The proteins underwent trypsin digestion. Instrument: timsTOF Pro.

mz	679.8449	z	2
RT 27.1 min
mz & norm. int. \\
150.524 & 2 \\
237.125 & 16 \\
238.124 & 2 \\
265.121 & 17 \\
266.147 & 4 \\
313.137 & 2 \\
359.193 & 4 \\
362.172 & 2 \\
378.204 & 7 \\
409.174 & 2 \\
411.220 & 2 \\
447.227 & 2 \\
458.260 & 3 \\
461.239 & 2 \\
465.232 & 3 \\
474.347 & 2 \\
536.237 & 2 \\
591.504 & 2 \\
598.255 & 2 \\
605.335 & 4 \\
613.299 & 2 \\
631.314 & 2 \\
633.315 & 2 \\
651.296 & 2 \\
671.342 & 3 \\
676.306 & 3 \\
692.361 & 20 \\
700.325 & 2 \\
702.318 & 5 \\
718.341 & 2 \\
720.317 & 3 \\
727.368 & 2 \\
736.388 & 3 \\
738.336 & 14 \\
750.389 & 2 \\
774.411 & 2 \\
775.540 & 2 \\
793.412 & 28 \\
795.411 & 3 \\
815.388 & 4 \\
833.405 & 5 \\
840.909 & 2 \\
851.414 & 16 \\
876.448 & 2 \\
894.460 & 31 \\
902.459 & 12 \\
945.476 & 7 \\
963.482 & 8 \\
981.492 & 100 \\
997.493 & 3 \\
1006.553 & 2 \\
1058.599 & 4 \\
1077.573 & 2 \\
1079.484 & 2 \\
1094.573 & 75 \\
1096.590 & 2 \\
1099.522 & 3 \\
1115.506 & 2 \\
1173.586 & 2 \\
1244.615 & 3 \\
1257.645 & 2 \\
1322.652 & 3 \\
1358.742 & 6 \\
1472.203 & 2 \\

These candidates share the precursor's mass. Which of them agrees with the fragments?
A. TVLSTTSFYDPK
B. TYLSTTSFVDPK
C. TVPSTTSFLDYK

The answer is B, TYLSTTSFVDPK. Number of matched b and y ions: 3 for A, 13 for B and 1 for C.

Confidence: high, 99%
Identified fragments:
| m/z | ion |
|---|---|
| 359.19 | y3 |
| 458.26 | y4 |
| 605.34 | y5 |
| 692.36 | y6 |
| 793.41 | y7 |
| 894.46 | y8 |
| 981.49 | y9 |
| 1094.57 | y10 |
| 1257.65 | y11 |
| 265.12 | b2 |
| 378.20 | b3 |
| 465.23 | b4 |
| 1115.51 | b10 |
| 876.45 | y8-H2O |
| 963.48 | y9-H2O |
| 447.23 | b4-H2O |
| 237.13 | a2 |
| 671.34 | p-NH3++ |
| 362.17 | internal FVD |